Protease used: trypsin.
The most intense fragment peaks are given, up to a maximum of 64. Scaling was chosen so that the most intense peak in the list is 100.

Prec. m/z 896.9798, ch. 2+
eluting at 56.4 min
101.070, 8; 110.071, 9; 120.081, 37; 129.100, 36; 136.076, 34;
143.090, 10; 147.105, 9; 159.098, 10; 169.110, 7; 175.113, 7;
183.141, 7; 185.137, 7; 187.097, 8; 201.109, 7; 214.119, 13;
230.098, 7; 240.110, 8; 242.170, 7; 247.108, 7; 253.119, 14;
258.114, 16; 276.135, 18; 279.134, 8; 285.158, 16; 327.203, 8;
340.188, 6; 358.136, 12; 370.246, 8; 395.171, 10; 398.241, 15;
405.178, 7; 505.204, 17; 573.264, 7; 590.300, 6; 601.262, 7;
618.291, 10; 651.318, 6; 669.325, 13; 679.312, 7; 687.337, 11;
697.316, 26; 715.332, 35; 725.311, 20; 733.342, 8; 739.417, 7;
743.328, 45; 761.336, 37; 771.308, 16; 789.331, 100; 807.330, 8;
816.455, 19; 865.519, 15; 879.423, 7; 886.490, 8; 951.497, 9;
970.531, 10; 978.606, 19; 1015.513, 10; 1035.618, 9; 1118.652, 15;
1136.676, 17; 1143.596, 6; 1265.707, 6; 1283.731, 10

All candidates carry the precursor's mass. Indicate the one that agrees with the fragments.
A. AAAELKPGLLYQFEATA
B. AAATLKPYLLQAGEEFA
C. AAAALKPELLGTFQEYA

The answer is AAAALKPELLGTFQEYA, option C. Match counts for b and y ions: 1 for A, 2 for B and 9 for C.

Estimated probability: 0.99
Matched peaks: 101.070 (immonium Q), 120.081 (immonium F), 136.076 (immonium Y), 214.119 (b3), 253.119 (y2), 285.158 (b4), 327.203 (int. AAAL), 340.188 (int. PEL), 370.246 (a5), 398.241 (b5), 405.178 (int. FQE), 865.519 (b9), 978.606 (b10), 1035.618 (b11), 1118.652 (b12-H2O), 1136.676 (b12), 1265.707 (b13-H2O), 1283.731 (b13)